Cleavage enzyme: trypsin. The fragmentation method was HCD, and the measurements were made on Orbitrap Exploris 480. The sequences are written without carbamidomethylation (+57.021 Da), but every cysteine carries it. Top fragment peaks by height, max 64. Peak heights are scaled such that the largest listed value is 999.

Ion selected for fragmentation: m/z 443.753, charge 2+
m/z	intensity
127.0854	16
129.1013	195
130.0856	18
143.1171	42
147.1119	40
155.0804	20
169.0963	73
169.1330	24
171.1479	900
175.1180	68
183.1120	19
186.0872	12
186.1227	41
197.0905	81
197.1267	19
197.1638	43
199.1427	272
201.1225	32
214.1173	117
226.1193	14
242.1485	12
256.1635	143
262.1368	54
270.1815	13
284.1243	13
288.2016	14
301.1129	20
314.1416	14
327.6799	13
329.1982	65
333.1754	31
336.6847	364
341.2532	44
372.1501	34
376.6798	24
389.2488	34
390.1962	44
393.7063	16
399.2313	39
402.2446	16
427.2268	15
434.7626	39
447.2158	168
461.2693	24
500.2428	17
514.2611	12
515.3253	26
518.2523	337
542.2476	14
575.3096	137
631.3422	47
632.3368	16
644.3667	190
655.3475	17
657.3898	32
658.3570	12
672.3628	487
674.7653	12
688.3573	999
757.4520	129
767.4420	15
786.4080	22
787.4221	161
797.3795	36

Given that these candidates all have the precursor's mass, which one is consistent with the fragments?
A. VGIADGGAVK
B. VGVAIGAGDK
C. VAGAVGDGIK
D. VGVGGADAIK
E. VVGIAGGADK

It's E: VVGIAGGADK. b and y ions matched to peaks: 3 for A, 7 for B, 2 for C, 4 for D and 11 for E.

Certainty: 0.99
Peak identities: y_1 = 147.1119 | y_2 = 262.1368 | y_3 = 333.1754 | y_4 = 390.1962 | y_5 = 447.2158 | y_6 = 518.2523 | y_7 = 631.3422 | y_8 = 688.3573 | y_9 = 787.4221 | b_2 = 199.1427 | b_3 = 256.1635 | y_1-H2O = 129.1013 | y_1-NH3 = 130.0856 | y_6-H2O = 500.2428 | a_2 = 171.1479 | int AGG = 186.0872 | int GIA = 242.1485 | int VGI = 270.1815 | int GGAD = 301.1129